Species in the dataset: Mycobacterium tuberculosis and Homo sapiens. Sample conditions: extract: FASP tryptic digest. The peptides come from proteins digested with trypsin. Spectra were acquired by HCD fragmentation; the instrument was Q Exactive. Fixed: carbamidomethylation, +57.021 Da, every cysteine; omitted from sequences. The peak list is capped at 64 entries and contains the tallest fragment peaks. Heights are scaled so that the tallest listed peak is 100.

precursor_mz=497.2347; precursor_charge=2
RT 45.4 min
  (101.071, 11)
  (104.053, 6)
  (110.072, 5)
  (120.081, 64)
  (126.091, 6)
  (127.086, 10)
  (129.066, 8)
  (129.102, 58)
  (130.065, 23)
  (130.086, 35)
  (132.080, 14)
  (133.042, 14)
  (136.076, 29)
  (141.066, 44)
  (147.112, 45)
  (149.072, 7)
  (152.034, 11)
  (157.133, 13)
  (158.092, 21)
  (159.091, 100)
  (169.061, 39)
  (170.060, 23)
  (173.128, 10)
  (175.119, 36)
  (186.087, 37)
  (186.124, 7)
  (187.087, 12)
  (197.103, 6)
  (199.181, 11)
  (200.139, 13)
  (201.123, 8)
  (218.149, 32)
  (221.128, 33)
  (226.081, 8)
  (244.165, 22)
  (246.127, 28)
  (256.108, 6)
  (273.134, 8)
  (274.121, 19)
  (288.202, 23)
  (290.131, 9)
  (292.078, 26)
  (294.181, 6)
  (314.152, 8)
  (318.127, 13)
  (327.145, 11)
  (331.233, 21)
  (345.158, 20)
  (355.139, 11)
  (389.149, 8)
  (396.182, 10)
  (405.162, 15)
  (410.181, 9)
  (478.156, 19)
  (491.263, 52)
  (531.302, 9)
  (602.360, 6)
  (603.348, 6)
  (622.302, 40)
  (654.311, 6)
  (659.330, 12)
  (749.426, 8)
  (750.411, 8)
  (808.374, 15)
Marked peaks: 147.112 y1 +K, 218.149 y2 +A, 331.233 y3 +L, 491.263 y4 +C, 622.302 y5 +M, 808.374 y6 +W, 186.087 b2 +AN, 129.102 y1-H2O, 130.086 y1-NH3, 200.139 y2-H2O, 201.123 y2-NH3, 396.182 y6-NH3 2+, 169.061 b2-NH3, 355.139 b3-NH3, 158.092 a2, 345.158 internal CLA, 405.162 internal MCL, 478.156 internal WMC, 104.053 imm. M, 133.042 imm. C(cam), 159.091 imm. W
Top hit: ANWMCLAK
Posterior probability: 99%
Modifications: only the fixed ones
Elemental formula: C43H68N12O11S2
Calculated monoisotopic mass: 992.4572 Da
Precursor mass error: -2.4 ppm
Share of listed intensity explained: 49%
Bond coverage: 6 of 7
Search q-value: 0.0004
Protein match: Lysozyme C (LYZ, P61626)
Protein positions: 44-51